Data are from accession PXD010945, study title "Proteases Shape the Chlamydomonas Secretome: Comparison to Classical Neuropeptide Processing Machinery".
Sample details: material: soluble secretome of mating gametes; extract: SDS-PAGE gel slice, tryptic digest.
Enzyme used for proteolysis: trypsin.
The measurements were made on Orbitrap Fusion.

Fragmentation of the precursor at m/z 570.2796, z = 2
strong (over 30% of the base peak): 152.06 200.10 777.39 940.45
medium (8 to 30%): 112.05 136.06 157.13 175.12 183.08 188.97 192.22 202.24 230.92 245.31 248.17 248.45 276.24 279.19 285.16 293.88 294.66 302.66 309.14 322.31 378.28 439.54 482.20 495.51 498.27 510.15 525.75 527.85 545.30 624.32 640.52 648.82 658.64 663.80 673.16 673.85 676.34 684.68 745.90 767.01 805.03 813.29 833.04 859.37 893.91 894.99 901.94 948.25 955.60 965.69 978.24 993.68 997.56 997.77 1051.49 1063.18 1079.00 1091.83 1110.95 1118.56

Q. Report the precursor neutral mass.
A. Neutral mass: 1138.545 Da; formula: (m/z − 1.00728) × 2.

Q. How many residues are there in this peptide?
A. A total of 9 residues.

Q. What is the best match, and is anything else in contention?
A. AQYTMQLER 99%

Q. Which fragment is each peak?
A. 175.12 is y(1), 183.08 is b(2)-NH3, 200.10 is b(2), 525.75 is y(8)-H2O++, 545.30 is y(4), 676.34 is y(5), 777.39 is y(6), 940.45 is y(7), 1051.49 is y(8)-NH3

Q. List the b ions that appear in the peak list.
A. b2.